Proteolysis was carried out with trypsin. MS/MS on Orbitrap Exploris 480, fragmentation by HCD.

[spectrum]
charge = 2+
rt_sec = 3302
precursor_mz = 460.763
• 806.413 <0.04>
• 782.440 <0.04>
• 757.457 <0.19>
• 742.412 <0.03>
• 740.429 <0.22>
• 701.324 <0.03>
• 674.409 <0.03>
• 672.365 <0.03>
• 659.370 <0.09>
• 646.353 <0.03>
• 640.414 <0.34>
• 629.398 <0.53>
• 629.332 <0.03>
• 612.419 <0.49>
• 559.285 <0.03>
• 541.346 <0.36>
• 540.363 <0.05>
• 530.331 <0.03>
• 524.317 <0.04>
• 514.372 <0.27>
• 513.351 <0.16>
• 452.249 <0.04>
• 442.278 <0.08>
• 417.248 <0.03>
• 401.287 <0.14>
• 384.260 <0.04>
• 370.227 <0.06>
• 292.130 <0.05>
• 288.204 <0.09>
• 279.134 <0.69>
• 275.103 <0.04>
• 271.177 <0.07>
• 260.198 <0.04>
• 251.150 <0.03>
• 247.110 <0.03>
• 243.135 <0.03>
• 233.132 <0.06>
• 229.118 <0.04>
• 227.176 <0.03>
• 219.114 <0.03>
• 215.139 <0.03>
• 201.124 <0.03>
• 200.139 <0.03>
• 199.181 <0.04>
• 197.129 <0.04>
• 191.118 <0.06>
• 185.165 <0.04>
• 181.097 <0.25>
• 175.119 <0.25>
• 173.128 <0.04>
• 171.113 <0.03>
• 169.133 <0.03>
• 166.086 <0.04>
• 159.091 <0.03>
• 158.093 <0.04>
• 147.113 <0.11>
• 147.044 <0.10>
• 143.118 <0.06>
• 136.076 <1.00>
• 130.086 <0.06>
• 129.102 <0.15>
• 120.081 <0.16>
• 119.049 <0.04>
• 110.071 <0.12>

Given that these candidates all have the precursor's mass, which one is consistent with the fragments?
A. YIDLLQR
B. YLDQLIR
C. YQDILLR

Option C.

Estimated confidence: near certain, 99%
What each peak is:
  175.119 y1+ +R
  288.204 y2+ +L
  401.287 y3+ +L
  514.372 y4+ +I
  629.398 y5+ +D
  757.457 y6+ +Q
  292.130 b2+ +YQ
  158.093 y1-NH3+
  271.177 y2-NH3+
  384.260 y3-NH3+
  740.429 y6-NH3+
  370.227 y6-H2O++
  275.103 b2-NH3+
  452.249 precursor-NH3++
  199.181 internal IL-CO
  201.124 internal DI-CO
  227.176 internal IL
  229.118 internal DI
  136.076 Imm-Y